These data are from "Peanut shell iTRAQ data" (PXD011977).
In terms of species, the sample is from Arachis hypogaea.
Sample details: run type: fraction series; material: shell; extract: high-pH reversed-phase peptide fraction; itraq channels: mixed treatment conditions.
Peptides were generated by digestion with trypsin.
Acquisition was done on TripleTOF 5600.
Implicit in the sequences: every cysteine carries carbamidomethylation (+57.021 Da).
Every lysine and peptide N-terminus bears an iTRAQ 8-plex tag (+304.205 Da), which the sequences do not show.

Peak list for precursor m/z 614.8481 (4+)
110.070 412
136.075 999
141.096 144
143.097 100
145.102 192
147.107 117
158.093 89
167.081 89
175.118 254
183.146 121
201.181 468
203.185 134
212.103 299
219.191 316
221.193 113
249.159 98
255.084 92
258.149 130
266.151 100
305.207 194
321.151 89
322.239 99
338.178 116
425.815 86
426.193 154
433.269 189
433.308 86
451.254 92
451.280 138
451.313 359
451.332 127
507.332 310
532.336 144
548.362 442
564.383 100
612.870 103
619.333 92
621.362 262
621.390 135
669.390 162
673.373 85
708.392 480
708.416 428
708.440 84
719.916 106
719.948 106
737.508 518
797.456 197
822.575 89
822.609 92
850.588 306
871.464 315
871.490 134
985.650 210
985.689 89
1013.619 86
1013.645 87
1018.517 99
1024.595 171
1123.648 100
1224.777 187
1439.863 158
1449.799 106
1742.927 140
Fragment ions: y1 +R (175.118), y2 +Y (338.178), y3 +I (451.254), y5 +GI (621.362), y6 +S (708.416), y7 +Y (871.464), y8 +F (1018.517), b1 +K (737.508), b2 +L (850.588), b3 +Y (1013.645), b3^2 (507.332), b5 +PN (1224.777), b5^2 (612.870), b7^2 +VD (719.916), y1-NH3 (158.093), y2-NH3 (321.151), a2 (822.609), a3 (985.650), int PNVD (426.193), imm. Y (136.075), cleaved tag (305.207)
Peptide: KLYPNVDFYSGIIYR
Posterior probability: 0.50
Runners-up: KLYPNVDFYSGLIYR (0.50)
Measured neutral mass: 2455.363 Da